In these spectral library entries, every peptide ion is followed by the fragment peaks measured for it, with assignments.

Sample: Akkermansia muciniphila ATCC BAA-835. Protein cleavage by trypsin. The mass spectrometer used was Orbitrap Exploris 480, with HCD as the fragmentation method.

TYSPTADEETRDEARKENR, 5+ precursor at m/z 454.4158
| 104.053 | 13 |
| 110.071 | 30 |
| 129.066 | 10 |
| 129.102 | 64 |
| 130.086 | 10 |
| 136.075 | 20 | Y immonium
| 147.113 | 18 |
| 173.128 | 9 |
| 175.090 | 12 |
| 175.118 | 23 | y1
| 211.108 | 20 |
| 215.139 | 70 |
| 216.098 | 32 |
| 226.155 | 20 |
| 235.081 | 10 |
| 237.123 | 34 | a2
| 240.134 | 18 |
| 252.626 | 15 |
| 265.118 | 19 | b2
| 312.119 | 21 |
| 352.152 | 17 | b3
| 353.187 | 11 |
| 355.159 | 10 |
| 383.156 | 16 |
| 387.222 | 45 | y6++
| 388.705 | 12 |
| 404.715 | 14 |
| 413.742 | 47 |
| 414.239 | 12 |
| 425.557 | 26 | y10+++
| 445.228 | 18 |
| 445.729 | 21 |
| 448.568 | 17 |
| 448.900 | 18 |
| 449.214 | 10 |
| 451.743 | 16 | y7++
| 468.576 | 20 | y11+++
| 468.902 | 11 |
| 479.978 | 11 |
| 480.226 | 11 |
| 484.259 | 10 |
| 491.791 | 27 |
| 492.286 | 14 |
| 505.582 | 16 |
| 511.585 | 46 | y12+++
| 512.248 | 13 |
| 544.248 | 13 |
| 549.927 | 100 | y13+++
| 567.929 | 14 |
| 573.320 | 46 |
| 573.607 | 96 | y14+++
| 574.805 | 13 |
| 580.829 | 11 |
| 601.333 | 31 |
| 602.321 | 10 |
| 607.289 | 34 | y15+++
| 610.616 | 16 |
| 611.286 | 10 |
| 621.827 | 21 |
| 622.319 | 10 |
| 630.346 | 16 |
| 705.370 | 30 |
| 776.400 | 18 |
| 826.479 | 30 |
Conf.: 99%

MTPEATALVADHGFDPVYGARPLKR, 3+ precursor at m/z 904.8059
| 104.053 | 4 | M immonium
| 160.079 | 19 |
| 175.119 | 16 | y1
| 199.108 | 7 | int TP
| 205.100 | 20 | a2
| 227.102 | 15 | int PE
| 233.095 | 14 | b2
| 298.140 | 18 | int PEA
| 381.177 | 6 |
| 399.188 | 8 | int TPEA
| 452.215 | 4 |
| 470.225 | 7 | int PEATA
| 513.351 | 3 | y4
| 530.229 | 3 | b5
| 555.313 | 3 |
| 578.851 | 57 | y10++
| 583.310 | 9 | int PEATAL
| 643.246 | 4 |
| 682.380 | 5 |
| 684.297 | 4 | b7-H2O
| 689.919 | 3 |
| 695.046 | 3 |
| 703.915 | 6 |
| 728.396 | 3 |
| 728.730 | 5 |
| 738.410 | 9 | y13++
| 742.314 | 4 |
| 752.075 | 6 |
| 795.092 | 3 | y22+++
| 806.939 | 39 | y14++
| 815.412 | 4 |
| 815.769 | 3 |
| 820.885 | 5 |
| 821.445 | 10 |
| 821.771 | 16 |
| 827.446 | 100 |
| 855.422 | 5 |
| 861.128 | 8 | y24+++
| 864.454 | 14 | y15++
| 868.442 | 5 |
| 885.495 | 3 |
| 891.468 | 3 |
| 898.799 | 6 | prec-H2O+++
| 899.134 | 13 | prec-NH3+++
| 899.976 | 32 | y16++
| 901.460 | 3 |
| 926.438 | 3 |
| 949.506 | 32 | y17++
| 982.578 | 3 |
| 1006.049 | 23 | y18++
| 1027.489 | 4 |
| 1041.571 | 17 | y19++
| 1083.584 | 3 | y20-NH3++
| 1092.099 | 19 | y20++
| 1098.527 | 3 |
| 1127.615 | 16 | y21++
| 1129.090 | 2 |
| 1153.607 | 4 |
| 1156.696 | 25 | y10
| 1192.129 | 7 | y22++
| 1232.146 | 4 | y23-NH3++
| 1240.654 | 34 | y23++
| 1306.599 | 3 |
| 1324.617 | 12 |
Conf.: 99%

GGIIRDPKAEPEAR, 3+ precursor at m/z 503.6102
| 102.055 | 2 | E immonium
| 110.071 | 3 |
| 115.087 | 2 |
| 129.102 | 43 |
| 136.076 | 2 |
| 147.076 | 2 |
| 147.113 | 3 |
| 158.091 | 2 | y1-NH3
| 175.119 | 13 | y1
| 186.088 | 2 |
| 226.119 | 2 |
| 226.155 | 12 | int PK
| 227.102 | 2 | int EP
| 228.134 | 4 | b3
| 236.630 | 2 | y4++
| 244.130 | 4 |
| 245.077 | 2 |
| 246.156 | 13 | y2
| 260.160 | 2 |
| 260.197 | 3 |
| 271.175 | 2 |
| 279.182 | 2 |
| 297.192 | 3 | int PKA
| 357.173 | 2 |
| 357.224 | 3 |
| 358.217 | 2 |
| 363.200 | 3 |
| 375.197 | 3 | y3
| 383.239 | 2 |
| 388.295 | 2 |
| 392.204 | 3 | y7-NH3++
| 400.717 | 14 | y7++
| 411.727 | 20 |
| 426.236 | 4 | int PKAE
| 445.763 | 2 | b9-H2O++
| 446.261 | 3 |
| 449.243 | 39 | y8++
| 454.770 | 3 | b9++
| 455.213 | 2 |
| 472.252 | 32 | y4
| 486.228 | 8 |
| 495.252 | 2 |
| 497.323 | 4 | b5
| 505.289 | 2 |
| 519.290 | 2 | b10++
| 540.362 | 18 |
| 583.281 | 2 | y5-H2O
| 595.321 | 2 | b6-NH3
| 601.294 | 11 | y5
| 610.369 | 5 |
| 612.346 | 100 | b6
| 641.349 | 3 | y11++
| 652.376 | 3 |
| 672.331 | 56 | y6
| 709.402 | 2 | b7
| 725.394 | 4 |
| 726.423 | 4 |
| 765.464 | 3 |
| 800.426 | 10 | y7
| 822.446 | 6 |
| 832.397 | 2 |
| 837.497 | 2 | b8
| 849.404 | 2 |
| 850.404 | 4 |
Conf.: 99%